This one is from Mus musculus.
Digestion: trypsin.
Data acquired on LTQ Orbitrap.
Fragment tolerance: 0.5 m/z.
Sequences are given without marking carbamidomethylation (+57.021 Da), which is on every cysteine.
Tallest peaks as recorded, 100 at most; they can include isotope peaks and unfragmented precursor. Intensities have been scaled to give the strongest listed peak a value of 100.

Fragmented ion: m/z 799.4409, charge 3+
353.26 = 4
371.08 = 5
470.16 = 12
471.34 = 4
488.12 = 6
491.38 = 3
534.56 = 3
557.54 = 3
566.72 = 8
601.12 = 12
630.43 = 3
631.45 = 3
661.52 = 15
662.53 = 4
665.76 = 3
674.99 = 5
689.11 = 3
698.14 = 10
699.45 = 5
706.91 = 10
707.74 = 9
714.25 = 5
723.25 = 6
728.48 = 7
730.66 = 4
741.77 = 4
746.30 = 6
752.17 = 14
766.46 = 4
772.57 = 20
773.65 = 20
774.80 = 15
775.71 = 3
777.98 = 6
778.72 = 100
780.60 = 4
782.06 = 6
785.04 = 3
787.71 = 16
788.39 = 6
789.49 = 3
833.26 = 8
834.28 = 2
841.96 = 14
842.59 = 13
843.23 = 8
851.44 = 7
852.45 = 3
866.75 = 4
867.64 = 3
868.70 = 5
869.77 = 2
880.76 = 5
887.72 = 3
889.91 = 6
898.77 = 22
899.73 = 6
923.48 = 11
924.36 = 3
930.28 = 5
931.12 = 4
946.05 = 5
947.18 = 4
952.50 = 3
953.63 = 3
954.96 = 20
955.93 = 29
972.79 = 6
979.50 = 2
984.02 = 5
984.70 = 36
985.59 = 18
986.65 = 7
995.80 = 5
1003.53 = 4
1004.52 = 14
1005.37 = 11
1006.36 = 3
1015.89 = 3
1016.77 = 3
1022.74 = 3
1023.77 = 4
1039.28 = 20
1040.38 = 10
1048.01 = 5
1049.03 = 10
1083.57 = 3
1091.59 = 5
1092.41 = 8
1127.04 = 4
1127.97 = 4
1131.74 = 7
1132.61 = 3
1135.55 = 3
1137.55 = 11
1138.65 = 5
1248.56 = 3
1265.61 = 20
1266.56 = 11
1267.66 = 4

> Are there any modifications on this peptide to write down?
Yes, the following: acetylation on the N-terminus and oxidation on M13.

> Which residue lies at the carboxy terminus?
Lysine, K.

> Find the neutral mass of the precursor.
Mass (neutral) 2395.301 Da, computed as (m/z − 1.00728) × 3.

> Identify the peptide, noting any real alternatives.
(+42.01)-TASSVLLHTGQKM(+15.99)PLIGLGTWK
Confidence in the match: 99%

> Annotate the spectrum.
  470.16 b5-H2O
  471.34 b5-H2O iso1
  488.12 b5
  491.38 y4
  601.12 b6
  661.52 y6
  662.53 y6 iso1
  698.14 b13-H2O++
  706.91 b13++
  752.17 y21+++
  841.96 y15++
  851.44 b8
  852.45 b8 iso1
  898.77 y16++
  952.50 b9
  954.96 y17++
  984.70 y9
  985.59 y9 iso1
  1004.52 y18++
  1039.28 y19-H2O++
  1131.74 y10
  1132.61 y10 iso1
  1137.55 b11
  1138.65 b11 iso1
  1265.61 b12
  1266.56 b12 iso1

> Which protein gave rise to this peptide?
Aldo-keto reductase family 1 member A1 (Akr1a1, Q9JII6), residues 2 to 23; it is shared, with other genes numbering 1.